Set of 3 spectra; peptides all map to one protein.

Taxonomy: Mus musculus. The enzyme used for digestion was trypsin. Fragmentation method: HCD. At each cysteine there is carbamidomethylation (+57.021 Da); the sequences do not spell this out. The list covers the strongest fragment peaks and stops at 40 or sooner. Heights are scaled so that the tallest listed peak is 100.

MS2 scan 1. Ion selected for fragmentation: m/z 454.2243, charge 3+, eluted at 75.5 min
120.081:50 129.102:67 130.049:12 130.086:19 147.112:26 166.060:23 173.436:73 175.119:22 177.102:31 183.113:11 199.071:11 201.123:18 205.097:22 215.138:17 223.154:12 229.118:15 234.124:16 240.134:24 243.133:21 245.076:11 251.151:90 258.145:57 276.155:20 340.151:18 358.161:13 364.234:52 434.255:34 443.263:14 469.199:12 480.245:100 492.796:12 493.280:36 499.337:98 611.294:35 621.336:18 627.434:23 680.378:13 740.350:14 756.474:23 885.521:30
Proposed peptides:
1. LHLEQEMGFEK [confident, 99%]
Fragment assignments: 120.081 is immonium F, 129.102 is y1-H2O, 130.086 is y1-NH3, 147.112 is y1, 177.102 is internal-GF-CO, 205.097 is internal-GF, 215.138 is internal-LE-CO, 223.154 is a2, 243.133 is internal-LE, 251.151 is b2, 258.145 is y2-H2O, 276.155 is y2, 364.234 is b3, 480.245 is y4, 493.280 is b4, 621.336 is b5

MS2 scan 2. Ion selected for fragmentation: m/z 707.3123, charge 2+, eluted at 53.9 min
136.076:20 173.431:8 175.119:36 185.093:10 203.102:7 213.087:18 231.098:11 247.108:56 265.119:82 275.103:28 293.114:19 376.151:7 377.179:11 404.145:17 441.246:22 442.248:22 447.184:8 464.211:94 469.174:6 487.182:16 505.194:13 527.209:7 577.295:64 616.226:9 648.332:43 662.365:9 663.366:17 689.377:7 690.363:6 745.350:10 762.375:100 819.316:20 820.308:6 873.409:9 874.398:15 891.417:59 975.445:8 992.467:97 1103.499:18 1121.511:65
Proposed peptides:
1. EYETENAISSDR [confident, 99%]
Fragment assignments: 136.076 is immonium Y, 175.119 is y1, 203.102 is internal-ET-CO, 213.087 is internal-ET-H2O, 231.098 is internal-ET, 265.119 is a2, 275.103 is b2-H2O, 293.114 is b2, 377.179 is y3, 404.145 is b3-H2O, 447.184 is y4-NH3, 464.211 is y4, 505.194 is b4-H2O, 577.295 is y5, 648.332 is y6, 745.350 is y7-NH3, 762.375 is y7, 819.316 is b7-H2O, 820.308 is b7-NH3, 873.409 is y8-H2O, 874.398 is y8-NH3, 891.417 is y8, 975.445 is y9-NH3, 992.467 is y9, 1103.499 is y10-H2O, 1121.511 is y10

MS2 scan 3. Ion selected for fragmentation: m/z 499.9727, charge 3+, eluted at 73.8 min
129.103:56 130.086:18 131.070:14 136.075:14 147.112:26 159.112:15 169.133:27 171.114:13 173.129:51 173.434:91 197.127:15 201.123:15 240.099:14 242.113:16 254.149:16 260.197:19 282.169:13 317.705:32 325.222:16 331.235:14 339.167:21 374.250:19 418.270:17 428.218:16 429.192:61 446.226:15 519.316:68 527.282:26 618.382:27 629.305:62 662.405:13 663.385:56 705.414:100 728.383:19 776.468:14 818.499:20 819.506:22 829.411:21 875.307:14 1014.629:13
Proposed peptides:
1. QQVKPVISVTSALK [confident, 99%]
Fragment assignments: 129.103 is y1-H2O, 130.086 is y1-NH3, 147.112 is y1, 169.133 is internal-PV-CO, 197.127 is internal-PV, 201.123 is y4-NH3^2+, 240.099 is b2-NH3, 260.197 is y2, 282.169 is b5-H2O^2+, 325.222 is internal-VKP, 331.235 is y3, 339.167 is b3-NH3, 418.270 is y4, 519.316 is y5, 618.382 is y6, 662.405 is b6-H2O, 663.385 is b6-NH3, 705.414 is y7, 776.468 is b7-NH3, 818.499 is y8, 1014.629 is y10

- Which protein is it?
  Serine/threonine-protein kinase Nek1 (Nek1, P51954).

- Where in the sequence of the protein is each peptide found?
  QQVKPVISVTSALK (622-635), EYETENAISSDR (698-709), LHLEQEMGFEK (1136-1146).

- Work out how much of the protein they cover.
  Out of 1203 residues, 37; that is 3%.